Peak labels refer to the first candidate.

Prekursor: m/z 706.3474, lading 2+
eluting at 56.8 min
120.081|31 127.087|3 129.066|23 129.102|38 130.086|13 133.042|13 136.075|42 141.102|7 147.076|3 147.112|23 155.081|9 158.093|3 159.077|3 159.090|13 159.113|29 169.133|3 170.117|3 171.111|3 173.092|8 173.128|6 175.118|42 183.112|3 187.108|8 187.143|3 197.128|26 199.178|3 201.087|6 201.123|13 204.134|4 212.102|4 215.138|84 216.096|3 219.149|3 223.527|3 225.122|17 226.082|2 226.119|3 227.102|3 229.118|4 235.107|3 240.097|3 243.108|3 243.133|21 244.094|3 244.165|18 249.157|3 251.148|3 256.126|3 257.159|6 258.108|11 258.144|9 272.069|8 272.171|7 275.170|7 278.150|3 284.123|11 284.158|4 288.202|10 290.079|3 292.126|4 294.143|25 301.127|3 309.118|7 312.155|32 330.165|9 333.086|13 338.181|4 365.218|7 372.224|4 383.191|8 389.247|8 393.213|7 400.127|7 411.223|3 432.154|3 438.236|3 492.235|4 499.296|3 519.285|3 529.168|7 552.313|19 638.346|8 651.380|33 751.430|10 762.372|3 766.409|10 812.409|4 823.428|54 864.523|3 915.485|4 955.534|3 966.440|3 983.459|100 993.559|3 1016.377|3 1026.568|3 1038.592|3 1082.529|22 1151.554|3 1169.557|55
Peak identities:
y1 175.118
y2 288.202
y3 389.247
y4 552.313
y5 651.380
y6 766.409
y7 823.428
y8 983.459
y8^2 492.235
y9 1082.529
y10 1169.557
b2 243.133
b3 330.165
y1-NH3 158.093
y3-NH3 372.224
y8-NH3 966.440
y10-H2O 1151.554
b2-H2O 225.122
b3-H2O 312.155
b4-H2O 411.223
a2 215.138
int. SV-CO 159.113
int. IS-CO 173.128
int. IS-H2O 183.112
int. SV 187.108
int. IS 201.123
int. C(cam)GD 333.086
int. VC(cam)GD 432.154
imm(C(cam)) 133.042
imm(Y) 136.075
Candidates, best first: {"EISVC(cam)GDVYTLR": "99%"}
Mods: carbamidomethylation on C5; Formula: C60H98N16O21S; Monoisotopic mass: 1410.6813 Da; Protein match: E3 ubiquitin-protein ligase pellino homolog 2 (Peli2, Q8BST6); Residues: 209-220; Protein's organism: Mus musculus; Precursor neutral mass: 1410.680 Da; Stretches of unproven order: E1-I2

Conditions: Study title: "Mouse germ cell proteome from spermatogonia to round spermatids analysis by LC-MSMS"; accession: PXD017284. Sample from Mus musculus. Recorded for this sample: material: male germ cells; time: round spermatids; fraction: fraction 1. The proteins were cleaved with trypsin. Instrument: Q Exactive HF, HCD.